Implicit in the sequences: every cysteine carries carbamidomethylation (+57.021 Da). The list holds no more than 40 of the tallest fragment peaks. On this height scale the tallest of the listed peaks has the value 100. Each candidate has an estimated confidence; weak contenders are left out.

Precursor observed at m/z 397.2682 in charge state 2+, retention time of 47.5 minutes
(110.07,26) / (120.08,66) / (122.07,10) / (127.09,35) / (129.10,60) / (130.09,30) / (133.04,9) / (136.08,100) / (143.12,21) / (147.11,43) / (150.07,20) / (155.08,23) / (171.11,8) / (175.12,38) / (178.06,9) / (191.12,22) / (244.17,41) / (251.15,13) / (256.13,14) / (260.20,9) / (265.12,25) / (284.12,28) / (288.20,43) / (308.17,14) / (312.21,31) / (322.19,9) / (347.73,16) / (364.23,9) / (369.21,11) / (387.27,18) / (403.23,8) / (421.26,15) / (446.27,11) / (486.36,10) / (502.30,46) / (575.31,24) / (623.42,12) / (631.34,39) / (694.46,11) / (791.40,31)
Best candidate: VAHLILK, probability 99%
PTMs: none; Elemental formula: C38H68N10O8; Mass error: -0.4 ppm; Bond coverage: 6 of 6; Protein's organism: Mus musculus; Measured neutral mass: 792.522 Da; Residues the ladder does not order: none
Annotated peaks: y1 at 147.11; y2 at 260.20; y4 at 486.36; y5 at 623.42; y5²⁺ at 312.21; y6 at 694.46; y6²⁺ at 347.73; b2 at 171.11; b3 at 308.17; b4 at 421.26; y1-H2O at 129.10; y1-NH3 at 130.09; a2 at 143.12; int. AHL at 322.19; int. HLI at 364.23; H immonium at 110.07

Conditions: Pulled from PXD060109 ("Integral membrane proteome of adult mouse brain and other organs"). The specimen is from Mus musculus. Conditions of this sample: genotype: wild type; material: intestine; extract: integral membrane fraction (carbonate-extracted); time: adult. The digest was prepared with trypsin.